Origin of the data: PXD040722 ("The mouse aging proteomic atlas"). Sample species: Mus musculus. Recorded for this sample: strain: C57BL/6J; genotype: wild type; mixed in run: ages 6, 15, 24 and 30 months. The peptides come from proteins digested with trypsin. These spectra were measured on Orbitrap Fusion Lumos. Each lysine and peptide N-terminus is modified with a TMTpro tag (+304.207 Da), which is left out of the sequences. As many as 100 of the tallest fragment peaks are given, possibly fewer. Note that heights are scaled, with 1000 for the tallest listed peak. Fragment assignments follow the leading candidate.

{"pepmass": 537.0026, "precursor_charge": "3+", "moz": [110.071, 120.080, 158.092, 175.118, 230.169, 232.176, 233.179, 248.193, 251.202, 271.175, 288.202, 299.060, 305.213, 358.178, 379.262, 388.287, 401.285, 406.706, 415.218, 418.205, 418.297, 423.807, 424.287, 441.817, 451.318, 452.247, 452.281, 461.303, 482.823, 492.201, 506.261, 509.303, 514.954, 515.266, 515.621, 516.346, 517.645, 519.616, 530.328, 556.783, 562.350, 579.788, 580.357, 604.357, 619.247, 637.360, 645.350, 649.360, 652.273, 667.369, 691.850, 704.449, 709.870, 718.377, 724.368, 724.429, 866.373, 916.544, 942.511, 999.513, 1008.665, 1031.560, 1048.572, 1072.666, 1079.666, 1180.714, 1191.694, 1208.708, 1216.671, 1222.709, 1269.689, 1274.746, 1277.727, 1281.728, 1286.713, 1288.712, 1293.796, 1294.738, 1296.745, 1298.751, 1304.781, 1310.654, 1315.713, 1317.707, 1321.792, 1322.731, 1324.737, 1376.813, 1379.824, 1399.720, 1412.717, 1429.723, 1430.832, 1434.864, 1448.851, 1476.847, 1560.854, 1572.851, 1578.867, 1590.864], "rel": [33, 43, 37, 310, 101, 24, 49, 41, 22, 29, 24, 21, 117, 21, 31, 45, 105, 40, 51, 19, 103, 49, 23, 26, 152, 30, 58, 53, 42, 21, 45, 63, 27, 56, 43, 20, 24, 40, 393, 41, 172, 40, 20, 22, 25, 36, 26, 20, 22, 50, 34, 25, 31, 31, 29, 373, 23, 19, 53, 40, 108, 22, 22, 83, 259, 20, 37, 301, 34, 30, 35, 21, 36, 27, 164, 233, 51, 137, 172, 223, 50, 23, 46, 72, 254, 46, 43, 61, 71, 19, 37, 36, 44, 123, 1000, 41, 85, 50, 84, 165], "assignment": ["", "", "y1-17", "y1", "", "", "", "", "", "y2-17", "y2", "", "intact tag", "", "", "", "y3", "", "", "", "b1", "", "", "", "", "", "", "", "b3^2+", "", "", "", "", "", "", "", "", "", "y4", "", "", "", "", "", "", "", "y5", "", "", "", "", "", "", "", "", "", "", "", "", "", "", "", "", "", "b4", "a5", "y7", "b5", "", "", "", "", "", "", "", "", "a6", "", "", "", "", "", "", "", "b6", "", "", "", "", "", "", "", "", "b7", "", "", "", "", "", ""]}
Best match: INKDELIR
How sure: 99%
Mods: only the fixed ones
Formula: C59[13C]14H127N15[15N]4O20
Monoisotopic mass: 1607.9856 Da
Error: +0.2 ppm
Source protein: Titin (Ttn, A2ASS6)
Precursor neutral mass: 1607.986 Da
Residues whose order the peaks leave open: N2-K3